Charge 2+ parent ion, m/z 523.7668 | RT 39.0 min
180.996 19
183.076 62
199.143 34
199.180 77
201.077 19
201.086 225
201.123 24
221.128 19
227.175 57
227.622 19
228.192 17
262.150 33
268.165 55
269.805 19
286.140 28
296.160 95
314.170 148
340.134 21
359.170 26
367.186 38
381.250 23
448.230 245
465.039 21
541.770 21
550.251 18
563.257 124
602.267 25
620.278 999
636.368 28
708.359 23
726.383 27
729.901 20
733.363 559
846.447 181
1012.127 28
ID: EALLGDWSR
ID confidence: confident, 99%
Monoisotopic mass: 1045.5193 Da; Bonds covered: 6 of 8; Protein match: Uncharacterized protein (CTHT_0063730, G0SEH1); Residues: 305-313; Precursor neutral mass: 1045.519 Da; Stretches of unproven order: E1-A2, S8-R9
Labelled peaks: b2-H2O 183.076, internal-LL-CO 199.180, b2 201.086, internal-LL 227.175, y2 262.150, internal-LGD 286.140, b3-H2O 296.160, b3 314.170, y6++ 367.186, y3 448.230, y4 563.257, y5-H2O 602.267, y5 620.278, y6 733.363, y7 846.447

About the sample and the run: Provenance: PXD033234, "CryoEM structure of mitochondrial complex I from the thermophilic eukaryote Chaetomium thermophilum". Sample source (organism): Thermochaetoides thermophila. Digestion protease: trypsin. The spectra come from Orbitrap Fusion Lumos, and fragmentation was by HCD.